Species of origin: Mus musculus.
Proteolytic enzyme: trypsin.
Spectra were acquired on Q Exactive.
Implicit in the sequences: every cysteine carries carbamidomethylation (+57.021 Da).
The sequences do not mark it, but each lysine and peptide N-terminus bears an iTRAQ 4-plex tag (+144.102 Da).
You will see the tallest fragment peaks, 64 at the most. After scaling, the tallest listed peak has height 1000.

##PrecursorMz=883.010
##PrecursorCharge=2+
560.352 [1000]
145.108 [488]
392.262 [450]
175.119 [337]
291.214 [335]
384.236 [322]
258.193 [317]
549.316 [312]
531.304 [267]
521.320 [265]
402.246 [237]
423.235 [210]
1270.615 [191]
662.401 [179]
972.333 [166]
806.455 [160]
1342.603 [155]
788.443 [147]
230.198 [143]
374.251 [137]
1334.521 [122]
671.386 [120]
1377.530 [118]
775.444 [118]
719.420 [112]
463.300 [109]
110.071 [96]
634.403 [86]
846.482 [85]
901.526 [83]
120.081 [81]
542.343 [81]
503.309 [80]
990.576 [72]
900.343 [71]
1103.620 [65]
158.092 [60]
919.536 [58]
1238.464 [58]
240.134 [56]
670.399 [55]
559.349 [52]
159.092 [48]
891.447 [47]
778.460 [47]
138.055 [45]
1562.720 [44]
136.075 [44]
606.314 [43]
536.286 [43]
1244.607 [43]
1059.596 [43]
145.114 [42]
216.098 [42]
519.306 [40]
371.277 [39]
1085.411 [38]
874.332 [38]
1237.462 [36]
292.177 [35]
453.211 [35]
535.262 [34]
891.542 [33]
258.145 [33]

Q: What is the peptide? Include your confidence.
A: IGSFLGSLASQPATK, 99%

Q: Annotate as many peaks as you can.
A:
120.081	imm F
145.108	cleaved tag
216.098	internal SQ
230.198	a1
240.134	internal LGS-18
258.145	internal LGS
258.193	b1
291.214	y1
374.251	a3
384.236	b3-18
392.262	y2
402.246	b3
463.300	y3
521.320	a4
531.304	b4-18
542.343	y4-18
549.316	b4
560.352	y4
634.403	a5
662.401	b5
670.399	y5-18
671.386	y5-17
719.420	b6
775.444	y6
778.460	a7
788.443	b7-18
806.455	b7
846.482	y7
891.542	a8
901.526	b8-18
919.536	b8
990.576	b9
1059.596	b10-18
1103.620	y10

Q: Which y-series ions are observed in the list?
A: y1, y2, y3, y4, y6, y7 and y10.

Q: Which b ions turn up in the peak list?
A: b1, b3, b4, b5, b6, b7, b8 and b9.

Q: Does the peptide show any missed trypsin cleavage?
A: There are none.

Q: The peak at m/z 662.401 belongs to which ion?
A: m/z 662.401 is identified as b5, representing the first 5 residues (IGSFL), charge 1+.